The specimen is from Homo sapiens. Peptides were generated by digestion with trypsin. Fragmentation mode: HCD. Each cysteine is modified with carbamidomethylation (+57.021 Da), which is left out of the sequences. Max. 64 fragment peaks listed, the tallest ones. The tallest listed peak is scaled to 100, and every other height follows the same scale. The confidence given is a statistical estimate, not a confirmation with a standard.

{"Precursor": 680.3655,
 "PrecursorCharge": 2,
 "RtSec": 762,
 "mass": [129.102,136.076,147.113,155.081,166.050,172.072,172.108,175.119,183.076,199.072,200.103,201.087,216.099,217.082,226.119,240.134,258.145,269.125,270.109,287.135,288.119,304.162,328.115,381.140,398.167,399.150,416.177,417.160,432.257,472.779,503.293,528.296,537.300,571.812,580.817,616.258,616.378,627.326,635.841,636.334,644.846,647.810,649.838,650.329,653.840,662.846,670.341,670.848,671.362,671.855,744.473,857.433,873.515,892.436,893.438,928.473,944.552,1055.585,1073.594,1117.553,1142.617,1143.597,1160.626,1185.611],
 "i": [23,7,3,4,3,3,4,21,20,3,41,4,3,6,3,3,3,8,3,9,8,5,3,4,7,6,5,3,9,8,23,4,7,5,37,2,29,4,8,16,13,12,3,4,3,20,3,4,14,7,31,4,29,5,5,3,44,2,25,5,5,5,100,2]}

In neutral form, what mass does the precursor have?
First m/z − 1.00728, then × 2: 1358.716 Da.

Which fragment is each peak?
175.119 -> y(1), 304.162 -> y(2), 432.257 -> y(3), 503.293 -> y(4), 616.378 -> y(5), 744.473 -> y(6), 873.515 -> y(7), 944.552 -> y(8), 472.779 -> y(8) 2+, 1073.594 -> y(9), 537.300 -> y(9) 2+, 1160.626 -> y(10), 580.817 -> y(10) 2+, 644.846 -> y(11) 2+, 200.103 -> b(2), 287.135 -> b(3), 416.177 -> b(4), 616.258 -> b(6), 857.433 -> b(8), 928.473 -> b(9), 1185.611 -> b(11), 1055.585 -> y(9)-H2O, 528.296 -> y(9)-H2O 2+, 1142.617 -> y(10)-H2O, 1143.597 -> y(10)-NH3, 571.812 -> y(10)-H2O 2+, 635.841 -> y(11)-H2O 2+, 636.334 -> y(11)-NH3 2+, 183.076 -> b(2)-NH3, 269.125 -> b(3)-H2O, 270.109 -> b(3)-NH3, 398.167 -> b(4)-H2O, 399.150 -> b(4)-NH3, 172.108 -> a(2), 671.362 -> parent-H2O 2+, 671.855 -> parent-NH3 2+, 199.072 -> SE-H2O internal, 201.087 -> EA internal, 216.099 -> QS internal, 217.082 -> SE internal, 240.134 -> EK-H2O internal, 258.145 -> EK internal, 288.119 -> SEA internal, 417.160 -> SEAE internal

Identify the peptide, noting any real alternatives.
AQSEAEKLAKER
Estimated confidence: confident